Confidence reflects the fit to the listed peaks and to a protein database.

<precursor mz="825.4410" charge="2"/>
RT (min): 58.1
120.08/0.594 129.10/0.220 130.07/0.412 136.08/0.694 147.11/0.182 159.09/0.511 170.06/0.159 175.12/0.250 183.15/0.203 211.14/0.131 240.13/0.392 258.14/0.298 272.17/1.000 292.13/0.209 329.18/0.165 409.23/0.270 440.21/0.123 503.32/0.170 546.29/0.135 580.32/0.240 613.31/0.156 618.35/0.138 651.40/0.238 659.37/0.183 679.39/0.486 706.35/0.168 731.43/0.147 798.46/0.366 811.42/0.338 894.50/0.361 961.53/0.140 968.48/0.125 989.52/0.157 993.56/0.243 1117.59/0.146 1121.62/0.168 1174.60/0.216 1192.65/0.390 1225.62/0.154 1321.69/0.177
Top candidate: GSLAEAQVYLDKVEK
Assignment confidence: confident, 99%
PTMs: none
Molecular formula: C73H120N18O25
Theoretical neutral mass: 1648.8672 Da
Backbone bonds with an ion: 10 of 14
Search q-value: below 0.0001
Assigned peaks:
136.08: Y immonium
240.13: b3-H2O
1192.65: y10
894.50: y7
258.14: b3
993.56: y8
129.10: y1-H2O
147.11: y1
1321.69: y11
503.32: y4
1121.62: y9
329.18: b4
731.43: y6
618.35: y5
440.21: b5-H2O

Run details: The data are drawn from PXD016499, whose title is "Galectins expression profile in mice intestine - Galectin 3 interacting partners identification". The sample was taken from Mus musculus. Sample details: strain: C57BL/6; material: jejunum enterocytes. Proteins were cut into peptides with trypsin. These are HCD spectra.